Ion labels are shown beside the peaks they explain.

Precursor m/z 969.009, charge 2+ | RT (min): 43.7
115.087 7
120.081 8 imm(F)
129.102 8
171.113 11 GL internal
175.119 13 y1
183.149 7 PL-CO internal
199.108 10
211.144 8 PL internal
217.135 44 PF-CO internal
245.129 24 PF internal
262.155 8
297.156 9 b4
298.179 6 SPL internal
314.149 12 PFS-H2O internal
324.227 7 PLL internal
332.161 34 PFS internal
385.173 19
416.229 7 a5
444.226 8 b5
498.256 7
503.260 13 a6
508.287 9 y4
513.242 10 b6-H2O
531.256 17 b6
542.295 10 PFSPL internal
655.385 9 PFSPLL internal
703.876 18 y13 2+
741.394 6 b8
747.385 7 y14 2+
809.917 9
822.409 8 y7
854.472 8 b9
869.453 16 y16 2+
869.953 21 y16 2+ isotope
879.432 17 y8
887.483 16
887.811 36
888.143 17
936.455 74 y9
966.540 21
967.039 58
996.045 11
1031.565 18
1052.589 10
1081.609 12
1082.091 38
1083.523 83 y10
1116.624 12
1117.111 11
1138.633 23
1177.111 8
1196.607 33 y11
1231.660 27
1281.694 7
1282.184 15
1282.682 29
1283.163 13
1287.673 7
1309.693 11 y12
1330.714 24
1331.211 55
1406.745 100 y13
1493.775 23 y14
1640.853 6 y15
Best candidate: AGAPFSPLLFGGGQEYGLR
Confidence in the match: good, 90%
Other contenders: none
Matched intensity: 57%
Organism: Akkermansia muciniphila
Measured neutral mass: 1936.003 Da

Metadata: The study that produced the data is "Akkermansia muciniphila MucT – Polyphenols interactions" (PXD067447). Organism: Akkermansia muciniphila ATCC BAA-835. Conditions of this sample: strain: MucT (ATCC BAA-835); material: cells; medium: basal medium; treatment: vehicle control; time: 12 h. The peptides result from digestion with trypsin. Spectra were acquired by HCD fragmentation; the instrument was Orbitrap Exploris 480.